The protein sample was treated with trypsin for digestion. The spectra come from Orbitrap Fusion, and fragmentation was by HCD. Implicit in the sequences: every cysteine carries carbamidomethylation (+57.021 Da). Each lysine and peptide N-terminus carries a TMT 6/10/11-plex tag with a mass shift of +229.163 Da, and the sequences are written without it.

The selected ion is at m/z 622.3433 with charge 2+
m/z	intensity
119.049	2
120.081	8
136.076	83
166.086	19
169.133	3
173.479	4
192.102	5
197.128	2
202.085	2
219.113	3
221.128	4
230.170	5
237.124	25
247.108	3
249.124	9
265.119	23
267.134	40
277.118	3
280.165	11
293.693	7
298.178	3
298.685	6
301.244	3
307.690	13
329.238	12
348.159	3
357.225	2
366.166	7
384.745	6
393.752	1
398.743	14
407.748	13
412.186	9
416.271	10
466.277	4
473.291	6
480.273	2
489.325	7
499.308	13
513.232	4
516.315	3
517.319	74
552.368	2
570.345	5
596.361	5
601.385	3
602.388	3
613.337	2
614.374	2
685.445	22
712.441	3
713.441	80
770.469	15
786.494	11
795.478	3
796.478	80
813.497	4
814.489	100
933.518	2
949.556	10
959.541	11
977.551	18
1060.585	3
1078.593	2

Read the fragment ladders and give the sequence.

Precursor (2+) at m/z 622.3433: neutral mass 1242.672 Da.

The b ions, taken from the N-terminus, build up from a proton (1.007):
b1 329.238: +328.231 = V with the terminal +229.16
b2 416.271: +87.033 = S
b3 517.319: +101.048 = T
b4 614.374: +97.055 = P
b5 713.441: +99.067 = V
b6 814.489: +101.048 = T
b7 977.551: +163.062 = Y
b8 1078.593: +101.042 = T
MH+ - H2O - last b ion: 147.08 = F

The matching sequence is VSTPVTYTF, which has a calculated mass of 1242.670 Da.

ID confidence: confident
Fragment annotation:
| m/z | ion |
|---|---|
| 166.086 | y1 |
| 267.134 | y2 |
| 329.238 | b1 |
| 416.271 | b2 |
| 517.319 | b3 |
| 614.374 | b4 |
| 713.441 | b5 |
| 814.489 | b6 |
| 977.551 | b7 |
| 1078.593 | b8 |
| 249.124 | y2-H2O |
| 412.186 | y3-H2O |
| 513.232 | y4-H2O |
| 499.308 | b3-H2O |
| 596.361 | b4-H2O |
| 796.478 | b6-H2O |
| 959.541 | b7-H2O |
| 1060.585 | b8-H2O |
| 301.244 | a1 |
| 489.325 | a3 |
| 685.445 | a5 |
| 786.494 | a6 |
| 949.556 | a7 |
| 613.337 | precursor-H2O^2 |
| 169.133 | int(PV-CO) |
| 197.128 | int(PV) |
| 237.124 | int(TY-CO) |
| 247.108 | int(TY-H2O) |
| 265.119 | int(TY) |
| 280.165 | int(TPV-H2O) |
| 298.178 | int(TPV) |
| 366.166 | int(TYT) |
| 120.081 | immonium F |
| 136.076 | immonium Y |
| 230.170 | cleaved tag |